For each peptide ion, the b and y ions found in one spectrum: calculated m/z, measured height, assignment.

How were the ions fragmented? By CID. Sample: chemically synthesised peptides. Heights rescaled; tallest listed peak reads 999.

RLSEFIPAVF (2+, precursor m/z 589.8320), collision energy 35
265.155 30 y2
422.240 30 b7(2+)
433.245 500 y4
457.758 140 b8(2+)
507.293 999 b9(2+)
546.329 10 y5
633.336 10 b5
746.420 639 b6
914.509 130 b8
1013.578 90 b9

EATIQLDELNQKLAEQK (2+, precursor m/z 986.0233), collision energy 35
404.214 102 y3
415.219 51 b4
475.251 384 y4
543.277 102 b5
588.335 435 y5
600.833 77 y10(2+)
656.361 102 b6
714.888 102 y12(2+)
716.430 307 y6
771.388 307 b7
778.918 333 y13(2+)
835.460 410 y14(2+)
844.489 179 y7
848.941 51 b15(2+)
885.983 512 y15(2+)
900.431 128 b8
912.971 51 b16(2+)
921.502 256 y16(2+)
958.532 589 y8
1013.515 102 b9
1071.616 487 y9
1127.558 77 b10
1200.658 999 y10
1255.616 205 b11
1315.685 999 y11
1383.711 102 b12
1428.769 692 y12
1496.796 384 b13
1556.828 333 y13
1567.833 282 b14
1696.875 410 b15
1824.934 51 b16

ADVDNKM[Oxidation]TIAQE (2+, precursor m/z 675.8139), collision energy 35
276.119 110 y2
347.156 230 y3
401.167 90 b4
460.240 70 y4
475.734 10 y8(2+)
502.740 100 b9(2+)
515.210 120 b5
533.248 100 y9(2+)
538.258 130 b10(2+)
561.288 150 y5
582.782 130 y10(2+)
602.287 719 b11(2+)
640.295 220 y11(2+)
643.305 50 b6
708.323 20 y6
790.340 50 b7
836.418 70 y7
891.388 130 b8
950.461 60 y8
1004.472 999 b9
1065.488 80 y9
1075.509 360 b10
1203.567 20 b11

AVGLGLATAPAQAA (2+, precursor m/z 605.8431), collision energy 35
289.151 10 y3
341.218 20 b4
457.241 999 y5
511.324 260 b6
528.278 230 y6
582.361 200 b7
629.325 110 y7
683.409 190 b8
700.362 270 y8
754.446 909 b9
813.446 10 y9
851.499 30 b10
870.468 30 y10
922.536 40 b11
1050.594 180 b12

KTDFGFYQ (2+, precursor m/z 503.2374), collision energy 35
147.076 140 y1
230.150 40 b2
246.626 20 b4(2+)
275.137 20 b5(2+)
310.140 769 y2
345.177 100 b3
430.203 160 b7(2+)
457.208 160 y3
492.245 260 b4
514.230 110 y4
549.267 110 b5
661.298 90 y5
696.335 999 b6
776.325 50 y6
859.398 989 b7
877.373 20 y7

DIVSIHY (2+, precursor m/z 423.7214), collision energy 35
182.081 20 y1
229.118 390 b2
309.666 40 y5(2+)
319.140 20 y2
328.187 130 b3
415.219 40 b4
432.224 30 y3
519.256 320 y4
618.325 999 y5
665.362 20 b6

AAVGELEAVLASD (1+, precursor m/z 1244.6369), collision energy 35
541.298 20 b6
670.341 70 b7
704.346 10 y7
741.378 260 b8
840.446 569 b9
953.530 749 b10
1003.494 10 y10
1024.567 999 b11
1111.599 500 b12

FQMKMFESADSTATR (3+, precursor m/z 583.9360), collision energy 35
175.119 16 y1
268.145 16 y5(2+)
276.167 338 y2
347.204 226 y3
361.177 16 y7(2+)
404.693 81 y8(2+)
407.175 81 b3
448.251 274 y4
469.215 32 y9(2+)
471.714 193 b7(2+)
515.230 129 b8(2+)
535.270 419 b4
542.749 48 y10(2+)
550.749 338 b9(2+)
608.262 419 b10(2+)
650.310 822 y6
651.778 387 b11(2+)
666.310 48 b5
672.317 113 y12(2+)
702.302 97 b12(2+)
721.348 161 y7
737.837 999 y13(2+)
788.345 32 b14(2+)
801.866 48 y14(2+)
808.380 193 y8
813.379 64 b6
937.422 48 y9
942.421 161 b7
1029.453 48 b8
1100.490 32 b9